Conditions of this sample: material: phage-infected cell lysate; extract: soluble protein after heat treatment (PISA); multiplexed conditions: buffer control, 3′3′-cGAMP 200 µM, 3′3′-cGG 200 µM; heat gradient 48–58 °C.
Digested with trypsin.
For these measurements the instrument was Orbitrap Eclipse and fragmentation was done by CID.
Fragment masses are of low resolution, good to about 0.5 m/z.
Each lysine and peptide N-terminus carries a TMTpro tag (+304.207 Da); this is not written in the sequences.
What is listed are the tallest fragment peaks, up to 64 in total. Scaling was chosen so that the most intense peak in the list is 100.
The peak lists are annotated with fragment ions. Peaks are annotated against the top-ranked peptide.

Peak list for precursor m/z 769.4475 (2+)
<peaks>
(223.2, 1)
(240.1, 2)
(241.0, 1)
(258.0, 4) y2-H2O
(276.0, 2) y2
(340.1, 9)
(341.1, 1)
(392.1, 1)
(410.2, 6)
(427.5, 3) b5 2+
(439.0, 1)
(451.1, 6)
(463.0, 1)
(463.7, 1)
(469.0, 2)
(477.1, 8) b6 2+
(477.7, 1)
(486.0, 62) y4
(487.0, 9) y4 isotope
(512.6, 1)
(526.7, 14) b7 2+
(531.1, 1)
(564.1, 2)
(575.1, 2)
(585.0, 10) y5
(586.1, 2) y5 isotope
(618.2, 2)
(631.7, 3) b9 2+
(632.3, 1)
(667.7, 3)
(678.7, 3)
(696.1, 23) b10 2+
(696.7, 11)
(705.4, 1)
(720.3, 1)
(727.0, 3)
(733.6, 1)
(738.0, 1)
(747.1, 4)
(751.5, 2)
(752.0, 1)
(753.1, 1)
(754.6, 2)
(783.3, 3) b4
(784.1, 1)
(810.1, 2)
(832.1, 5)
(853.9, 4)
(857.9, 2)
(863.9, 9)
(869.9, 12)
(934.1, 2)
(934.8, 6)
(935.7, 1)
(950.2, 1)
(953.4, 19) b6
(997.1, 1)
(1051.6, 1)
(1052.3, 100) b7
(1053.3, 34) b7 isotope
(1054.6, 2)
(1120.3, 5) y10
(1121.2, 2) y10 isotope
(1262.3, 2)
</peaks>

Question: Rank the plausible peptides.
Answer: LLHDAVVPLEQ
ID confidence: confident, 99%

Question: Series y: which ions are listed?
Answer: y2, y4, y5 and y10.

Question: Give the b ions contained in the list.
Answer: b4, b5, b6, b7, b9 and b10.

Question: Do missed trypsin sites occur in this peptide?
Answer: No missed cleavages.